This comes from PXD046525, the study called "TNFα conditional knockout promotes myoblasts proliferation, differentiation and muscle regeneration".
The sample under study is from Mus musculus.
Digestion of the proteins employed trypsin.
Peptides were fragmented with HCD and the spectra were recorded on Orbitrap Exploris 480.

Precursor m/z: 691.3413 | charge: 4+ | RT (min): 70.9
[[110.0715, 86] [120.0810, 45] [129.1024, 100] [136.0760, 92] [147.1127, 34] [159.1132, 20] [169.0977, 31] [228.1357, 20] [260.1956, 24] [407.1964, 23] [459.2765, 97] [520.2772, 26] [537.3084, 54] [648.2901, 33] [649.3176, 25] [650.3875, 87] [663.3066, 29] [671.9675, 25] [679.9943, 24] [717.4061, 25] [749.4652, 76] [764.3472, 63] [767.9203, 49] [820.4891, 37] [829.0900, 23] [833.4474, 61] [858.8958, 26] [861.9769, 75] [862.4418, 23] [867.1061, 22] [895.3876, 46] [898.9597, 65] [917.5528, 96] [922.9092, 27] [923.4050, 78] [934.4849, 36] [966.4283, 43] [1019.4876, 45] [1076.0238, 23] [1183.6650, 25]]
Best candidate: YDKIEDMAMMTHLHEPAVLYNLK - 99%
Modified residues: none; Formula: C123H192N30O36S3; Share of listed intensity explained: 82%; Bonds covered: 19 of 22; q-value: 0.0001; Order taken from the database: D2-K3, H12-L13, Y20-N21
Matched peaks:
110.0715,immonium H
129.1024,y1-H2O
136.0760,immonium Y
147.1127,y1
169.0977,internal PA
228.1357,internal NL
260.1956,y2
407.1964,b3
459.2765,y8++
520.2772,b4
537.3084,y4
648.2901,b16+++
649.3176,b5
650.3875,y5
671.9675,b17+++
717.4061,y12++
749.4652,y6
764.3472,b6
767.9203,y13++
820.4891,y7
833.4474,y14++
858.8958,b14++
867.1061,y22+++
895.3876,b7
898.9597,y15++
917.5528,y8
923.4050,b15++
934.4849,y16++
966.4283,b8
1183.6650,y10